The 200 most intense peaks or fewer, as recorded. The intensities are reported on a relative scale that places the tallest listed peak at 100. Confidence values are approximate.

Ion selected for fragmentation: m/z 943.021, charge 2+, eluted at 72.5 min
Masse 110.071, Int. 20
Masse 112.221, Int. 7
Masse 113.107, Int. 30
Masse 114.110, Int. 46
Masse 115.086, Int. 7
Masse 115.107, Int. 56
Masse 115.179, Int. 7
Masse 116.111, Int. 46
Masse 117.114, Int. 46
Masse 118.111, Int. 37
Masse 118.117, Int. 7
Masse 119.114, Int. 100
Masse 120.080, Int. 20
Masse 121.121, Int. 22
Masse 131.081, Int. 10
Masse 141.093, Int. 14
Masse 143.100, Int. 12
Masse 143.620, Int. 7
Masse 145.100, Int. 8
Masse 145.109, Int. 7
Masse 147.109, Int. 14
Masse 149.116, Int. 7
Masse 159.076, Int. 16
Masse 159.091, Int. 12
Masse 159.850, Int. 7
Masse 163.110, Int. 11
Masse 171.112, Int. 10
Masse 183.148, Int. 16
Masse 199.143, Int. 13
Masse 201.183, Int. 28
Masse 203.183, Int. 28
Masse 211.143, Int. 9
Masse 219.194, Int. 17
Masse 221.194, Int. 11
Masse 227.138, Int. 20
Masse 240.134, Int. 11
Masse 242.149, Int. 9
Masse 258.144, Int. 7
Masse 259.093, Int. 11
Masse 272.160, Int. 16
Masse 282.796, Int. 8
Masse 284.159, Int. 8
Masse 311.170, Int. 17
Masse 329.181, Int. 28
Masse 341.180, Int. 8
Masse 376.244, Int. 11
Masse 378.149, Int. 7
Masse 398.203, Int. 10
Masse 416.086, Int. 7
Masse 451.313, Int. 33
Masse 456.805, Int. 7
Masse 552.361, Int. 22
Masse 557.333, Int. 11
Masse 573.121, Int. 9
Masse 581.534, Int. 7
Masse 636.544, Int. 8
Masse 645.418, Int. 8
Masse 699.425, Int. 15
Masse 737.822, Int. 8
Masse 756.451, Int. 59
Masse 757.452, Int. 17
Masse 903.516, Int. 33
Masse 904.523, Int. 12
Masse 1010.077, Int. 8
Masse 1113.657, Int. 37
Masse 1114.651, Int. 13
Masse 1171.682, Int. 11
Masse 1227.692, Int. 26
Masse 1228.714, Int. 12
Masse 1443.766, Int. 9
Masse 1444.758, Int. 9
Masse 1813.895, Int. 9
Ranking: {"SALGLSEGGPLFGFTK(itraq8)": "confident, 99%"}
Theoretical neutral mass: 1884.0300 Da | Explained intensity: 65% | Bond coverage: 11 of 15 | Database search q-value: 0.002 | Order not shown by the fragments: S1-A2, S6-E7, P10-L11
Marked peaks: 119.114 reporter ion, 756.451 y4, 115.107 reporter ion, 116.111 reporter ion, 114.110 reporter ion, 117.114 reporter ion, 118.111 reporter ion, 1113.657 y7, 451.313 y1, 903.516 y5, 113.107 reporter ion, 329.181 b4, 1227.692 y9, 121.121 reporter ion, 552.361 y2, 311.170 b4-H2O, 757.452 y4 M+1, 272.160 b3, 159.076 b2, 183.148 int(PL-CO), 699.425 y3, 1114.651 y7 M+1, 904.523 y5 M+1, 240.134 int(GLS-H2O), 171.112 int(LG), 131.081 a2, 1443.766 y11, 1444.758 y11 M+1, 242.149 int(ALG), 211.143 int(PL), 118.117 reporter ion, 258.144 int(GLS)

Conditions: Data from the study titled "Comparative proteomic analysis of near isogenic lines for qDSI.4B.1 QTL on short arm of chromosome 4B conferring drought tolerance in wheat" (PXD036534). Source species: Triticum aestivum. Sample details: strain: near-isogenic line pair qDSI.4B.1-8; material: flag leaf; time: 7 days after anthesis; fraction: 8. Enzymatic digestion was performed using trypsin. Acquired on Q Exactive HF.